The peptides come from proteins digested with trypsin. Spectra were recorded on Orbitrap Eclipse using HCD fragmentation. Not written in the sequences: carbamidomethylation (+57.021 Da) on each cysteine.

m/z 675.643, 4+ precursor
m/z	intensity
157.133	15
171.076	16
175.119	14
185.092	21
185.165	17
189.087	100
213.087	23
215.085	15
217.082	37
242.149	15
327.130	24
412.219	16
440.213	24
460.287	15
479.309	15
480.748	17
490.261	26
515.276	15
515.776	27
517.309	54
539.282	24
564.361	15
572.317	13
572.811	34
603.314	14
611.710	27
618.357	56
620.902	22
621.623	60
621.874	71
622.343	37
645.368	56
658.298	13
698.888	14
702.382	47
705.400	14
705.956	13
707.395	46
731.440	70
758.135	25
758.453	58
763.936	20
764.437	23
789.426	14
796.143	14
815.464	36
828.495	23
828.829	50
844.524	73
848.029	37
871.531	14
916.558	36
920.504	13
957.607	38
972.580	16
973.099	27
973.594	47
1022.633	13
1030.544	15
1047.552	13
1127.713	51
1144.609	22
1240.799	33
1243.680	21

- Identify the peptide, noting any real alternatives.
  DTPDNLVIHGNLAVLGLLLLKQQSK
Probability correct: 99%
Competing matches: nothing close

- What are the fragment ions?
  {"y4": 490.26, "y5": 618.36, "y6": 731.44, "y7": 844.52, "y8": 957.61, "y8²⁺": 479.31, "y10": 1127.71, "y10²⁺": 564.36, "y11": 1240.80, "y11²⁺": 620.90, "y13²⁺": 705.96, "y16²⁺": 848.03, "y17²⁺": 916.56, "y18²⁺": 973.10, "y19²⁺": 1022.63, "y22³⁺": 796.14, "y23³⁺": 828.50, "y23⁴⁺": 621.62, "b2": 217.08, "a2": 189.09, "int(PDN)": 327.13, "int(PDNL)": 440.21, "int(PDNLV)": 539.28, "y23⁴⁺ iso1": 621.87, "y23³⁺ iso1": 828.83, "y18²⁺ iso1": 973.59}